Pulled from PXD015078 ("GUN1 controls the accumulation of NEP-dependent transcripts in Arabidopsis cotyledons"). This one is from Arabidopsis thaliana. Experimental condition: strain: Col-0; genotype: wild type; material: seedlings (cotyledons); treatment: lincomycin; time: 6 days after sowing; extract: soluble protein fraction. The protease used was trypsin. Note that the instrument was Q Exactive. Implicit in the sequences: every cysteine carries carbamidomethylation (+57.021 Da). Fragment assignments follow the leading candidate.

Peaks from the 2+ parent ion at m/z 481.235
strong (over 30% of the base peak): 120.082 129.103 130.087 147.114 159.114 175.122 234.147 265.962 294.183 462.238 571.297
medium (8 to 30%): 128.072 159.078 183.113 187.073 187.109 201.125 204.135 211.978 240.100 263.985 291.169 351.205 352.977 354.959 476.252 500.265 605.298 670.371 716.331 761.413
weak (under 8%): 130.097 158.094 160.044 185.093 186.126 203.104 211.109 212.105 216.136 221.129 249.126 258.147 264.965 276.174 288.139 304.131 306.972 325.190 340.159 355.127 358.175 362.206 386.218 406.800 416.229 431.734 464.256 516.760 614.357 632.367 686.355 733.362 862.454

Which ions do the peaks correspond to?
{"147.11": "y1 +K", "204.14": "y2 +G", "291.17": "y3 +S", "362.21": "y4 +A", "476.25": "y5 +N", "605.30": "y6 +E", "733.36": "y7 +Q", "129.10": "y1-H2O", "130.09": "y1-NH3", "186.13": "y2-H2O", "187.11": "y2-NH3", "716.33": "y7-NH3", "358.18": "y7-H2O²⁺", "211.11": "b2-H2O", "340.16": "b3-NH3", "201.13": "a2"}

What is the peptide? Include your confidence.
EVQENASGK - 99%

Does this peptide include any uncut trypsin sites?
Zero missed sites.